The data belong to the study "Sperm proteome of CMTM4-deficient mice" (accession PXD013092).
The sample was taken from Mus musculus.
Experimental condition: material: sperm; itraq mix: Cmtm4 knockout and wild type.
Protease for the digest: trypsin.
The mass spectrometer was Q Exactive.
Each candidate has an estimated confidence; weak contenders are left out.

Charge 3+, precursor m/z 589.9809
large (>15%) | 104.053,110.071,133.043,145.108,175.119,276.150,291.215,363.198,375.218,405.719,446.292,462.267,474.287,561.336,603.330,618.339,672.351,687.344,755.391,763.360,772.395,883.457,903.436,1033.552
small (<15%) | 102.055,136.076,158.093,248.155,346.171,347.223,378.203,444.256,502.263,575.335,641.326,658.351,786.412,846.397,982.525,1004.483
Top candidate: [+144.1021]-DLEQGVVGAHGLLC[+57.0215]R
Posterior probability: 99%
Modifications: an iTRAQ 4-plex tag on the N-terminus and carbamidomethylation on C14
Formula: C72[13C]3H126N23[15N]O23S
Cleavages seen: 7 of 14
From protein: Glyoxylate reductase/hydroxypyruvate reductase (Grhpr, Q91Z53)
Location: 44-58
Neutral mass: 1766.921 Da
Residues the ladder does not order: D1-E3, Q4-G5, G8-A9, G11-C14
Fragment ions: y1 at 175.119 | y5 at 618.339 | y6 at 755.391 | y6^2+ at 378.203 | y8 at 883.457 | y9 at 982.525 | b3 at 502.263 | b5 at 687.344 | b6 at 786.412 | y1-17 at 158.093 | E immonium at 102.055 | H immonium at 110.071 | C(cam) immonium at 133.043 | whole tag at 145.108